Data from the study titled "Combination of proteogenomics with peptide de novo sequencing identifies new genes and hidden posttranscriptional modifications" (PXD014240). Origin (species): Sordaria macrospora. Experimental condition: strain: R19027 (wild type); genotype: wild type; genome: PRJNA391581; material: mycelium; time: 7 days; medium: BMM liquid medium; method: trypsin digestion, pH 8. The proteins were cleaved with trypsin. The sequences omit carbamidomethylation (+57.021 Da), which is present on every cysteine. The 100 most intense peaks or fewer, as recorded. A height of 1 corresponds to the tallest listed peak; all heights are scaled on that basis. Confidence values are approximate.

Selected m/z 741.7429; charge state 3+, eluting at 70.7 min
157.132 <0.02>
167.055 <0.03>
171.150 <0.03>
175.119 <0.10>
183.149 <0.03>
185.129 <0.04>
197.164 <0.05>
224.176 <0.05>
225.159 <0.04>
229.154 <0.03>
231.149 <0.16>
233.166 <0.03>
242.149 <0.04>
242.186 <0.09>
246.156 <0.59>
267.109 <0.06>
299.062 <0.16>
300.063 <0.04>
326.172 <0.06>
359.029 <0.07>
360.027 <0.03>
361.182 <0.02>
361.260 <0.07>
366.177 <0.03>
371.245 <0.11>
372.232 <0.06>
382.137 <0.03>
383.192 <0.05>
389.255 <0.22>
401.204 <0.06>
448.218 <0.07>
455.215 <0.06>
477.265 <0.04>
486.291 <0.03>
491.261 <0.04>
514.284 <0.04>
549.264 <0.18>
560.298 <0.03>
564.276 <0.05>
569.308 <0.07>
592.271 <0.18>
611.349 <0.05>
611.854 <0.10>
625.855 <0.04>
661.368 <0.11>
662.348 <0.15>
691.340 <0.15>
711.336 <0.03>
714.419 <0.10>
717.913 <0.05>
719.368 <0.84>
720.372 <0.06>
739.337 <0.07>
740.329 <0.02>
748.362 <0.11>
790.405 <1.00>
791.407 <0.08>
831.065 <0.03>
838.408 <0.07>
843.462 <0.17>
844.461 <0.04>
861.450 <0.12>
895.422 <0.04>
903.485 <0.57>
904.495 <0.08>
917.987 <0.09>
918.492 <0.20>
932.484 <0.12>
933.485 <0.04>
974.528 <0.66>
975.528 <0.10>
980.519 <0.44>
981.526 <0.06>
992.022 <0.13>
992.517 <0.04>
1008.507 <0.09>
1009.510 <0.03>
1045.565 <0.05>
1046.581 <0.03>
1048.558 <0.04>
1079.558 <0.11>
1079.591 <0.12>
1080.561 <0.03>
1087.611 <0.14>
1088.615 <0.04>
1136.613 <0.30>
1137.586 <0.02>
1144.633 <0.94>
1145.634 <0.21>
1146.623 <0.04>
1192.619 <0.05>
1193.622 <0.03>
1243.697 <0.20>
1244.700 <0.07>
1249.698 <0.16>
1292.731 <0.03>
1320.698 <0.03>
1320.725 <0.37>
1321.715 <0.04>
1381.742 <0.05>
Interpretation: KLFPIDEHVGIAIAGLTSDAR - very strong
Mass error: +0.4 ppm | Backbone bonds with an ion: 17 of 20 | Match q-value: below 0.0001 | Protein match: Proteasome subunit alpha type (SMACR_06621, A0A8S8ZIE7) | Residues: 62-82 | Protein's organism: Sordaria macrospora | Observed mass: 2222.207 Da
Marked peaks:
- 790.405: y_8+
- 1144.633: y_12+
- 719.368: y_7+
- 974.528: y_10+
- 246.156: y_2+
- 903.485: y_9+
- 980.519: b_8+
- 1320.725: b_12+
- 1136.613: b_10+
- 389.255: b_3+
- 1145.634: y_12+ M+1
- 1243.697: y_13+
- 592.271: PIDEH internal
- 549.264: y_5+
- 843.462: b_7+
- 1249.698: b_11+
- 691.340: PIDEHV internal
- 662.348: y_6+
- 1087.611: y_11+
- 1079.591: b_9+
- 371.245: b_3-H2O+
- 714.419: b_6+
- 175.119: y_1+
- 975.528: y_10+ M+1
- 242.186: b_2+
- 917.987: y_18++
- 791.407: y_8+ M+1
- 904.495: y_9+ M+1
- 448.218: y_4+
- 1244.700: y_13+ M+1
- 361.260: a_3+
- 720.372: y_7+ M+1
- 455.215: PIDE internal
- 267.109: EH internal
- 981.526: b_8+ M+1
- 372.232: b_3-NH3+
- 326.172: PID internal
- 224.176: b_2-H2O+
- 185.129: IA internal
- 225.159: b_2-NH3+
- 1088.615: y_11+ M+1
- 242.149: GIA internal
- 844.461: b_7+ M+1
- 366.177: EHV internal
- 1292.731: a_12+
- 560.298: b_10-NH3++
- 382.137: DEH internal
- 361.182: y_3+
- 157.132: IA-CO internal